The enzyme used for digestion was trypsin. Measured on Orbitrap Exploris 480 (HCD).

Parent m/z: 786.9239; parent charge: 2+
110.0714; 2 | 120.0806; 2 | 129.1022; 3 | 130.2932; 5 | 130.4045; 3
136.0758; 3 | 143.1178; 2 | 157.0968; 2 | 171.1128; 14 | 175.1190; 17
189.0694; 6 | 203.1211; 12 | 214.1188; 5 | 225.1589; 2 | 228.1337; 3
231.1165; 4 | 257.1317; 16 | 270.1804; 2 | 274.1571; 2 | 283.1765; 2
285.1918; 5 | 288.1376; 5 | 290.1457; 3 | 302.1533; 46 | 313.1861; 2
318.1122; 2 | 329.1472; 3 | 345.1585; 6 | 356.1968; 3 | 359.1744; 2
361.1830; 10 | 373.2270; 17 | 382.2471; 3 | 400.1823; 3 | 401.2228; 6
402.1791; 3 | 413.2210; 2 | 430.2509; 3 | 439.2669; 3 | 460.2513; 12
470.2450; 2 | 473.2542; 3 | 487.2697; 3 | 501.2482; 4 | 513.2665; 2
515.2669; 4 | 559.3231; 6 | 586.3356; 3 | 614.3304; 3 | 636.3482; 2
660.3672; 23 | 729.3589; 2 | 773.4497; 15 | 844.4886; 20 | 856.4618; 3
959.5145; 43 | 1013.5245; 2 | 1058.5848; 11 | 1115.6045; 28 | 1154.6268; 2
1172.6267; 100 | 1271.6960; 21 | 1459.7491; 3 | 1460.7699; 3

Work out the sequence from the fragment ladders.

For the precursor at m/z 786.9239 in charge state 2+, the neutral mass is 1571.833 Da.

y series read C-terminus first; origin at water plus a proton (19.018):
y1 175.1190: +156.1012 = R
y2 290.1457: +115.0267 = D
y3 361.1830: +71.0373 = A
y4 460.2513: +99.0683 = V
y5 559.3231: +99.0718 = V
y6 660.3672: +101.0441 = T
y7 773.4497: +113.0825 = L/I
y8 844.4886: +71.0389 = A
y9 959.5145: +115.0259 = D
y10 1058.5848: +99.0703 = V
y11 1115.6045: +57.0197 = G
y12 1172.6267: +57.0222 = G
y13 1271.6960: +99.0693 = V
y15 1459.7491: +188.0531 = tentatively G + M, order unknown
Remainder from the last y ion to MH+: 113.09 = L/I

b ladder as read from the N-terminus, with a proton (1.007) as the base:
b2 171.1128: +170.1055 = tentatively A + V, or G + L/I, order unknown
b3 302.1533: +131.0405 = M
b4 401.2228: +99.0695 = V
b 515.2669: +114.0441 = a gap consistent with N, or G + G
b 614.3304: +99.0635 = V
b 729.3589: +115.0285 = D

Joining the ladders at b 171.1128 and y 1459.7491: 57.01 = G

The peptide that matches is IGMVGGVDAITVVADR, with a calculated mass of 1571.834 Da. Caveat: nothing in these steps tells L from I.

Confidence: 0.99
Marked peaks: internal VG-CO (129.1022) | a2 (143.1178) | internal VG (157.0968) | b2 (171.1128) | y1 (175.1190) | internal GM (189.0694) | internal MV-CO (203.1211) | internal VGG (214.1188) | internal MV (231.1165) | internal VVA (270.1804) | a3 (274.1571) | internal GMV (288.1376) | y2 (290.1457) | b3 (302.1533) | internal VGGV (313.1861) | internal GGVD (329.1472) | internal GMVG (345.1585) | y3 (361.1830) | a4 (373.2270) | b4 (401.2228) | y4 (460.2513) | a6 (487.2697) | b6 (515.2669) | y5 (559.3231) | a7 (586.3356) | b7 (614.3304) | y13++ (636.3482) | y6 (660.3672) | b8 (729.3589) | y7 (773.4497) | y8 (844.4886) | y9 (959.5145) | y10 (1058.5848) | y11 (1115.6045) | y12-H2O (1154.6268) | y12 (1172.6267) | y13 (1271.6960) | y15 (1459.7491)